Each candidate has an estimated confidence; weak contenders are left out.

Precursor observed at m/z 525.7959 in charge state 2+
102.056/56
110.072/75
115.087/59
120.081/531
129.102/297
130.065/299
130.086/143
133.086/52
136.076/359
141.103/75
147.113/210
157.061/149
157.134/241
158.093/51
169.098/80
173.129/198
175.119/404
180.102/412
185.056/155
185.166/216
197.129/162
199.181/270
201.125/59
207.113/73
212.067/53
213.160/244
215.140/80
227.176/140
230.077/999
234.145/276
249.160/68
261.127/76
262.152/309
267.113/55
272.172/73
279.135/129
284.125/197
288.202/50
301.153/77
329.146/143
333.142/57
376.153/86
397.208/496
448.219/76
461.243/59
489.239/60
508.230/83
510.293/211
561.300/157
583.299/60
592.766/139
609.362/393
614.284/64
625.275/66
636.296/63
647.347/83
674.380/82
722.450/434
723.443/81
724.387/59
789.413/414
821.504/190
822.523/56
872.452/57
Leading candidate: NN(+0.98)VLVLYSK
How sure: about even, 55%
Lower-ranked matches: N(+0.98)NVLVLYSK [about even, 40%]
Protein's organism: Homo sapiens
Annotated peaks (top candidate): 129.10 (y_1-H2O), 130.09 (y_1-NH3), 136.08 (immonium Y), 147.11 (y_1), 212.07 (b_2-H2O), 230.08 (b_2), 234.15 (y_2), 301.15 (a_3), 329.15 (b_3), 397.21 (y_3), 510.29 (y_4), 609.36 (y_5), 722.45 (y_6)

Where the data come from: Taxon: Homo sapiens. Conditions of this sample: method: Q Exactive, LC-MS/MS. The digest was prepared with trypsin. MS/MS fragmentation: HCD.